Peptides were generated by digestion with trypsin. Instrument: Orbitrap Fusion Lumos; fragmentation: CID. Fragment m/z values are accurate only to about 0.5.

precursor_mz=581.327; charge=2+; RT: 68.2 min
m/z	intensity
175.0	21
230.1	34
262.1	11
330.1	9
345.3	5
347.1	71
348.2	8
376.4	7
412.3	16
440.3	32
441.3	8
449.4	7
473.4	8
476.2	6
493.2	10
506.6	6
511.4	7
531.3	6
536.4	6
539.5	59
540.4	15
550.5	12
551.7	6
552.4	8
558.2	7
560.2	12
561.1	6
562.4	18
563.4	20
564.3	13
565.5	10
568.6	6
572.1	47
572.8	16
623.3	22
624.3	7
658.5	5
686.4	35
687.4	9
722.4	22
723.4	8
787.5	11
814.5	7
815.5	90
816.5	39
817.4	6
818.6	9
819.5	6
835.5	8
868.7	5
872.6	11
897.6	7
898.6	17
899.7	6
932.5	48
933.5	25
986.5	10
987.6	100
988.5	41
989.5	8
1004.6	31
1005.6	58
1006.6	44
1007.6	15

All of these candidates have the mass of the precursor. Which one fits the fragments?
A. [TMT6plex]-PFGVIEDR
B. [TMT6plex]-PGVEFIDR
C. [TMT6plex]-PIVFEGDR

C
The number of matched b and y ions is 5 for A, 5 for B and 12 for C.

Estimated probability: 99%
Annotated peaks: 175.0 y1+ +R; 347.1 y3+ +GD; 476.2 y4+ +E; 623.3 y5+ +F; 722.4 y6+ +V; 835.5 y7+ +I; 440.3 b2+ +[TMT6plex]-PI; 539.5 b3+ +V; 686.4 b4+ +F; 815.5 b5+ +E; 872.6 b6+ +G; 987.6 b7+ +D; 330.1 y3-NH3+; 412.3 a2+; 511.4 a3+; 658.5 a4+; 787.5 a5+; 572.1 p-H2O++; 441.3 b2+ iso1; 540.4 b3+ iso1; 624.3 y5+ iso1; 687.4 b4+ iso1; 723.4 y6+ iso1; 816.5 b5+ iso1; 988.5 b7+ iso1